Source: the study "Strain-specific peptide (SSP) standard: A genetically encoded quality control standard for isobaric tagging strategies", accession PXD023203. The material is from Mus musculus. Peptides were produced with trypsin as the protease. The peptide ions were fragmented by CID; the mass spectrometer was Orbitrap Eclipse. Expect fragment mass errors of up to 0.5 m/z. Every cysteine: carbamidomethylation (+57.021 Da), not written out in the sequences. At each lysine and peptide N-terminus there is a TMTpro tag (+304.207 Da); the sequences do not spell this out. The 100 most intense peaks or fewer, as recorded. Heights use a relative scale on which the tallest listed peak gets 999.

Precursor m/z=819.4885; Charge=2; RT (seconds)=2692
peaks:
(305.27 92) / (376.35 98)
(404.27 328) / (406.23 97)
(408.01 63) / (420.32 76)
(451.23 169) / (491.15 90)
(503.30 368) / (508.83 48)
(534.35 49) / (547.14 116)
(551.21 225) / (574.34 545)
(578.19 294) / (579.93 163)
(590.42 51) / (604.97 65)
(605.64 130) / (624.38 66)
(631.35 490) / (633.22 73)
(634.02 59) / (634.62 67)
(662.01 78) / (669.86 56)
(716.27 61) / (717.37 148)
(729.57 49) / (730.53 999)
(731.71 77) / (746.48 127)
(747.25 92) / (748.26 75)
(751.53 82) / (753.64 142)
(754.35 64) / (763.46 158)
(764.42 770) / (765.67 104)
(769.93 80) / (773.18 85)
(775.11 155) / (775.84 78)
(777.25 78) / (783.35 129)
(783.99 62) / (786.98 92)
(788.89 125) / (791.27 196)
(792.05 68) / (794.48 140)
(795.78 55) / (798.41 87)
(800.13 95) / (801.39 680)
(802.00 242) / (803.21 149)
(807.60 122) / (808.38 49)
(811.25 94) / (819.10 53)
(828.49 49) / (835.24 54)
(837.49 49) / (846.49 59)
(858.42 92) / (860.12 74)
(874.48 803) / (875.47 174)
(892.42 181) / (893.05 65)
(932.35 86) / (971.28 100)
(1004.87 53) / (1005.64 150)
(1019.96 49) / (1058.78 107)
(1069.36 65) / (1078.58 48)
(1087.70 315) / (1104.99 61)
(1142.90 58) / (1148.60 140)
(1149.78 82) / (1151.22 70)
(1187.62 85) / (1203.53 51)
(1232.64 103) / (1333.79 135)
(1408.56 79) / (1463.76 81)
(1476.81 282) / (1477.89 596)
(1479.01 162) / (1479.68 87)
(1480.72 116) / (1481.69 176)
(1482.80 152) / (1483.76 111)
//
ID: TQVLQPSEK [0.99]
Molecular formula: C60[13C]14H126N14[15N]4O22
Explained intensity: 20%
Backbone bonds with an ion: 6 of 8
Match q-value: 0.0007
Species: Mus musculus
Order not fixed by the main ion series: P6-E8
Fragment ions: 874.48 -> b5 | 764.42 -> y4 | 503.30 -> y6(2+) | 892.42 -> y5 | 451.23 -> y1 | 1005.64 -> y6 | 746.48 -> b4 | 1232.64 -> y8 | 406.23 -> b1 | 1187.62 -> b8 | 633.22 -> b3 | 846.49 -> a5 | 534.35 -> b2